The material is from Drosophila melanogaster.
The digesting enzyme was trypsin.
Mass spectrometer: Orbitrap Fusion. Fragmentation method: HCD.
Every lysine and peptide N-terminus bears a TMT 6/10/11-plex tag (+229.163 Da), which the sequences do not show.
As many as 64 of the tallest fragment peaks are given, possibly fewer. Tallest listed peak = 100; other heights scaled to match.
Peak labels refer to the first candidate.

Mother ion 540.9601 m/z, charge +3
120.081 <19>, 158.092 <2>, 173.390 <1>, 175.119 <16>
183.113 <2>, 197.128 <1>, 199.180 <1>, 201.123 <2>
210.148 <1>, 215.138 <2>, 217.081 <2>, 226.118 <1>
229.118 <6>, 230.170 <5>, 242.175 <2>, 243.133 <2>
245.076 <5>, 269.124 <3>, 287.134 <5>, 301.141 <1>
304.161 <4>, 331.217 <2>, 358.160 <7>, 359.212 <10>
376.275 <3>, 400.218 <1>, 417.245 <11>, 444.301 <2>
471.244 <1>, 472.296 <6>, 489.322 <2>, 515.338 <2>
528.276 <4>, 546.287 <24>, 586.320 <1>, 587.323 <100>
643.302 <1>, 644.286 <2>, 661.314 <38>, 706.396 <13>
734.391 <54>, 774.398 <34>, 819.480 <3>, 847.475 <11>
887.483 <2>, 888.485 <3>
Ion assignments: y1 +R 175.119 | y2 +E 304.161 | y3 +I 417.245 | y4 +E 546.287 | y5 +D 661.314 | y6 +L 774.398 | y7 +I 887.483 | b1 +E 359.212 | b2 +L 472.296 | b3 +D 587.323 | b4 +F 734.391 | b5 +I 847.475 | y1-NH3 158.092 | y2-NH3 287.134 | y3-NH3 400.218 | y4-H2O 528.276 | y5-H2O 643.302 | y5-NH3 644.286 | a1 331.217 | a2 444.301 | a4 706.396 | a5 819.480 | internal LD-CO 201.123 | internal EI-CO 215.138 | internal DE-CO 217.081 | internal LD 229.118 | internal EI 243.133 | internal DE 245.076 | internal LDE 358.160 | internal ILDE 471.244 | imm(F) 120.081 | tag ion 230.170
Best hit: ELDFILDEIER [firm]
Calculated monoisotopic mass: 1619.8609 Da
Error: -1.5 ppm
Share of listed intensity explained: 94%
Cleavages seen: 10 of 10
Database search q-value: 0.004
Observed mass: 1619.858 Da
Order not shown by the fragments: none